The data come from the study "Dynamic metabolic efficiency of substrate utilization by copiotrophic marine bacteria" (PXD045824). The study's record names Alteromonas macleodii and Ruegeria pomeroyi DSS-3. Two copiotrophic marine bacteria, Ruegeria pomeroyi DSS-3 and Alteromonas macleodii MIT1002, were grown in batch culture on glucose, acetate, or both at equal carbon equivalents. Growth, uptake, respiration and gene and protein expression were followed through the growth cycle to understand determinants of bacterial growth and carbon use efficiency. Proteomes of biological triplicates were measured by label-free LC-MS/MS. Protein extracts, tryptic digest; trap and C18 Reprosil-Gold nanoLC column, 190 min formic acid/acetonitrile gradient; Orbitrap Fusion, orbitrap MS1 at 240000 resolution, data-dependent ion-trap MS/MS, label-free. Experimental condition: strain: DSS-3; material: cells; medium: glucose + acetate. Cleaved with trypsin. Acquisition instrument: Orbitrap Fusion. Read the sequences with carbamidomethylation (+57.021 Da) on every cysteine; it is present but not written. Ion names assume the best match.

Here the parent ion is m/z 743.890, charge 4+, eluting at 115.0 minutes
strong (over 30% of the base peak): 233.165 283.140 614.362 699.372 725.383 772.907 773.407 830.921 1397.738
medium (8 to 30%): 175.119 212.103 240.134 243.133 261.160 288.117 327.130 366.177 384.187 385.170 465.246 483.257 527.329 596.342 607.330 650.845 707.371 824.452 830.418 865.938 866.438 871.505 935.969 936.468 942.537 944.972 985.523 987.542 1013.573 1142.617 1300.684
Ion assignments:
y1+	175.119
y5+	527.329
y6+	614.362
y8+	871.505
y9+	942.537
y10+	1013.573
y11+	1142.617
y12++	607.330
y13+	1300.684
y13++	650.845
y14+	1397.738
y14++	699.372
y15++	772.907
y16++	830.418
y17++	865.938
y19++	944.972
b2+	261.160
y19-H2O++	935.969
y19-NH3++	936.468
a2+	233.165
internal LE	243.133
internal PGQ	283.140
internal TAD	288.117
internal PGQT	384.187
internal PSAE	385.170
internal PGQTV	483.257
internal PGQTVL	596.342
y15++ isotope	773.407
y16++ isotope	830.921
y17++ isotope	866.438
Possible sequences:
1. FLPGQTVLEVGTADFPSAEAAEKSPLAAR, 0.99
Mods: none
Chemical formula: C133H210N34O43
Monoisotopic mass: 2971.5291 Da
Matched intensity: 83%
Bonds covered: 15 of 28
From protein: NifU domain protein (SPO0382, Q5LXH0)
Species: Ruegeria pomeroyi
Measured neutral mass: 2971.531 Da
Order taken from the database: F1-L2, P3-V10, G11-T12, E22-K23, P25-A28